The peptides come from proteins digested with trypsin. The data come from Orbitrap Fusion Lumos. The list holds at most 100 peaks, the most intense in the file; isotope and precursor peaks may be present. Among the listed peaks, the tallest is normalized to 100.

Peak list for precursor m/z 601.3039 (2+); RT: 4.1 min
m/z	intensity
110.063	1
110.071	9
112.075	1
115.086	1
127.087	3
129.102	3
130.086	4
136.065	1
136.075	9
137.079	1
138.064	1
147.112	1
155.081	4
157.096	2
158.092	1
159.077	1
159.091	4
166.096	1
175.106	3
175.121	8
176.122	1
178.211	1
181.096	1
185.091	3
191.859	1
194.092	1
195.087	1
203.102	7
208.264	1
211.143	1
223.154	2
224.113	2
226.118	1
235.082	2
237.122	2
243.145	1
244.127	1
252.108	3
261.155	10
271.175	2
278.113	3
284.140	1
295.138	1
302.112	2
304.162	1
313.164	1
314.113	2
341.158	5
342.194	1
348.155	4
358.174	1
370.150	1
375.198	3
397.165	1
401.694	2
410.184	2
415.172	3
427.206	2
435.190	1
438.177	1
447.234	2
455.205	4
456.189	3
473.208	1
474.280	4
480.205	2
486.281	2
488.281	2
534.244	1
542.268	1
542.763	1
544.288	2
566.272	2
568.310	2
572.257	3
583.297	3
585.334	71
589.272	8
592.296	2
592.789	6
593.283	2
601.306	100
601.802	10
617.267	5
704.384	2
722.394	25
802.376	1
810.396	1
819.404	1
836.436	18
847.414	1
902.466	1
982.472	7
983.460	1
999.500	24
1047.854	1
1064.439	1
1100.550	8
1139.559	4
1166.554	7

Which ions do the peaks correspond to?
110.07: imm(H); 136.08: imm(Y); 137.08: imm(Y) isotope; 158.09: y1-NH3; 175.11: a2; 175.12: y1; 176.12: y1 isotope; 185.09: b2-H2O; 203.10: b2; 211.14: int PL; 224.11: int NH-CO; 252.11: int NH; 278.11: int YN; 304.16: y2; 348.16: b3-H2O; 358.17: y3-NH3; 375.20: y3; 415.17: int YNH; 480.21: b4; 488.28: y4; 542.27: y9-NH3++; 568.31: y5-NH3; 585.33: y5; 589.27: a5; 592.30: prec-H2O++; 592.79: prec-NH3++; 617.27: b5; 704.38: y6-H2O; 722.39: y6; 819.40: y7-NH3; 836.44: y7; 982.47: y8-NH3; 999.50: y8; 1100.55: y9

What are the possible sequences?
TTYNHPLAER
Confidence in the match: 99%

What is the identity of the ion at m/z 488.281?
Ion y4 is the peak at m/z 488.281: the last 4 residues (LAER), charge 1+.

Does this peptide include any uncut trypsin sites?
It has none.

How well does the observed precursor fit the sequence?
The calculated m/z is 601.3016, so the error is +3.8 ppm.